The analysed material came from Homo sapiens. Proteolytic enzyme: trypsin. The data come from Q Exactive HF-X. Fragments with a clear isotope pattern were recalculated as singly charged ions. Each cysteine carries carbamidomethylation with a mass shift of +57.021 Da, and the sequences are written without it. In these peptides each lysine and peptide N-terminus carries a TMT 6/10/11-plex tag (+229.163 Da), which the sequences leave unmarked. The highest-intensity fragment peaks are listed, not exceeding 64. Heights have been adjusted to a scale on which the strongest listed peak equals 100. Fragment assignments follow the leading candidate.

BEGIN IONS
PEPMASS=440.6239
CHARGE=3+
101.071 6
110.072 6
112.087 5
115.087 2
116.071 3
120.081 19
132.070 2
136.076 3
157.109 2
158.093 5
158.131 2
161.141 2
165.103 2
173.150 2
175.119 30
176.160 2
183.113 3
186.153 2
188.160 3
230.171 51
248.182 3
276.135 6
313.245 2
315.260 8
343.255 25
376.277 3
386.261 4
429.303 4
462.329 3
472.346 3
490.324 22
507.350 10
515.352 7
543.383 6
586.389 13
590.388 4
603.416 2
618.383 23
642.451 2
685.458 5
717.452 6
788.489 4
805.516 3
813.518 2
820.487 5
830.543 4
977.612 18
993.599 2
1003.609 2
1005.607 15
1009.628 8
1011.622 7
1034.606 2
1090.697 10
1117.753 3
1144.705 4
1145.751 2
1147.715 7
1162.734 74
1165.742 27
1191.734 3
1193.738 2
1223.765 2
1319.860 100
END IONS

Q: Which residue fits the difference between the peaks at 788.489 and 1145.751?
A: Gap of 357.262 observed, consistent with residue mass 357.258 for lysine (K) with a TMT 6/10/11-plex tag.

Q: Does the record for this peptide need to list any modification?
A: The answer is no.

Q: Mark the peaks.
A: [(1319.860, "parent"), (230.171, "whole tag"), (175.119, "y1"), (343.255, "b1"), (618.383, "b3"), (490.324, "b2"), (120.081, "imm. F"), (977.612, "y6"), (586.389, "y3-NH3"), (315.260, "a1"), (515.352, "y2-NH3"), (717.452, "b4"), (101.071, "imm. Q"), (158.093, "y1-NH3"), (112.087, "imm. R-NH3"), (685.458, "y4-NH3"), (830.543, "y5"), (788.489, "b5"), (590.388, "a3"), (1117.753, "a6"), (462.329, "a2"), (603.416, "y3"), (813.518, "y5-NH3"), (1145.751, "b6"), (157.109, "y1-H2O")]

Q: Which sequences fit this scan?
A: LFQVAKR
Posterior probability: 0.99

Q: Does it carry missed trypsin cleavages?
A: The enzyme failed to cut after K6, giving a count of 1.